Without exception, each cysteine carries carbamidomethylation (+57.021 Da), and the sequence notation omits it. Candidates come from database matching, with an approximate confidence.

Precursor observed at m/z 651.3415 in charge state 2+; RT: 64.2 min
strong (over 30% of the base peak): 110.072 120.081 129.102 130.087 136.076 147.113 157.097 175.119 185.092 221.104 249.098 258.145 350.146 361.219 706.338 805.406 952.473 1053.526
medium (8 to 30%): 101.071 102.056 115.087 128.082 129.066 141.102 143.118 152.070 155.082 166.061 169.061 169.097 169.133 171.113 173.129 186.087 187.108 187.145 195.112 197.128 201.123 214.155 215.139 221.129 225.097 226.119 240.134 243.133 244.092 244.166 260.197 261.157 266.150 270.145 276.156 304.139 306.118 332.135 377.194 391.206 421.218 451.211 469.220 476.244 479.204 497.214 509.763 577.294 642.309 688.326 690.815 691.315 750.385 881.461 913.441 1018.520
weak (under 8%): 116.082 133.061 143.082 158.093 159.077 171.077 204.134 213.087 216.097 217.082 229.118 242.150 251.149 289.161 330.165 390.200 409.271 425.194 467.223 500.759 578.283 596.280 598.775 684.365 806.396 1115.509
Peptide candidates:
  SPVHSLEYIEK [99%]
Molecular formula: C59H92N14O19
Mass error: +1.6 ppm
Protein match: Uncharacterized protein F23B12.7 (F23B12.7, Q19753)
Organism: Caenorhabditis elegans
Measured neutral mass: 1300.668 Da
What each peak is: imm E 102.056 | imm H 110.072 | y(1)-H2O 129.102 | y(1)-NH3 130.087 | imm Y 136.076 | y(1) 147.113 | a(2) 157.097 | b(2) 185.092 | y(2)-H2O 258.145 | b(3)-H2O 266.150 | y(2) 276.156 | SLE internal 330.165 | b(4) 421.218 | HSLE internal 467.223 | y(8)-H2O^2+ 500.759 | y(8)^2+ 509.763 | b(10)^2+ 578.283 | b(7) 750.385 | y(7) 881.461 | b(8) 913.441 | y(8) 1018.520

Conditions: The study covers Caenorhabditis elegans and Homo sapiens. Enzyme: trypsin. Measured on Q Exactive HF (HCD).